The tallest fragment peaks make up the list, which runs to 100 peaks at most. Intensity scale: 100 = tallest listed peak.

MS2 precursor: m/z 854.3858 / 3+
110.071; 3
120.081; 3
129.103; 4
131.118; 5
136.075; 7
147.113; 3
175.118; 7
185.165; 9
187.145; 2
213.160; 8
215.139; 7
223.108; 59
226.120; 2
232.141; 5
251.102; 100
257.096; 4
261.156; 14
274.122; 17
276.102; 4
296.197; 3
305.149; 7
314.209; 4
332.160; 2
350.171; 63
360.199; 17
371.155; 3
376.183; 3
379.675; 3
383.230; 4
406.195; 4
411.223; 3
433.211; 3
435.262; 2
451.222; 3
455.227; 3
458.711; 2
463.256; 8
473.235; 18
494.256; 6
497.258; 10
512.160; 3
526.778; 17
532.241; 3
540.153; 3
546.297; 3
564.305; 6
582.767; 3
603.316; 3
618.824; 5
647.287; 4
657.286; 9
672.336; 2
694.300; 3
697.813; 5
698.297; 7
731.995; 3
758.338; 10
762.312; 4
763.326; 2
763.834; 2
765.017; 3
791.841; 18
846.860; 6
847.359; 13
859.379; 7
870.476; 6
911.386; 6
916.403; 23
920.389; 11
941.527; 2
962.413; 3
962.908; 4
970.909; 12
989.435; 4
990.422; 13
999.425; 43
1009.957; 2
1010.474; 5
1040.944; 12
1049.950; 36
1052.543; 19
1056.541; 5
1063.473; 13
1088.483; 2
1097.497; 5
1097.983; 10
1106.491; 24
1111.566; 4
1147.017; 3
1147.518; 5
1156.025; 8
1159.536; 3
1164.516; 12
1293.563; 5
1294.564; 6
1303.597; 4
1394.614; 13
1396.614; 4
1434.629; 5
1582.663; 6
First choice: SYVLTGTEQGMTETFGTTC(+57.02)HGAGR (near certain)
Precursor error: +1.3 ppm
Explained intensity: 76%
From protein: RNA-splicing ligase RtcB homolog (RTCB, Q9Y3I0)
Taxon: Homo sapiens
Precursor neutral mass: 2560.136 Da
Identified fragments:
immonium H	110.071
immonium F	120.081
immonium Y	136.075
y1	175.118
internal VL-28	185.165
internal LT-28	187.145
internal VL	213.160
internal LT	215.139
a2	223.108
y2	232.141
b2	251.102
internal VLT-18	296.197
internal VLT	314.209
b3-18	332.160
b3	350.171
y4	360.199
y7-17(2+)	371.155
y7(2+)	379.675
a4	435.262
y9(2+)	458.711
b4	463.256
y5	497.258
y10(2+)	532.241
b5-18	546.297
b5	564.305
y11(2+)	582.767
b6-18	603.316
y12(2+)	647.287
y6	657.286
y13(2+)	697.813
y7	758.338
y14(2+)	763.326
y14(2+) isotope	763.834
y15(2+)	791.841
y16-18(2+)	846.860
y16-17(2+)	847.359
y8	859.379
y17-18(2+)	911.386
y9	916.403
y17(2+)	920.389
y18-17(2+)	962.413
y18-17(2+) isotope	962.908
y18(2+)	970.909
y19-18(2+)	990.422
y19(2+)	999.425
y20-18(2+)	1040.944
y20(2+)	1049.950
y10	1063.473
y21-18(2+)	1097.497
y21-17(2+)	1097.983
y21(2+)	1106.491
y22-18(2+)	1147.017
y22-17(2+)	1147.518
y22(2+)	1156.025
y11	1164.516
y12	1293.563
y12 isotope	1294.564
y13	1394.614
y15	1582.663

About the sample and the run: Taxon: Homo sapiens. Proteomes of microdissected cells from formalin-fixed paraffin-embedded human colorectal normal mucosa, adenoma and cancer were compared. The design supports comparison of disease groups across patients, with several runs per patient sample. The sample: material: colorectal tissue, microdissected cells (FFPE); clinical group: adenoma. Fragmentation by HCD.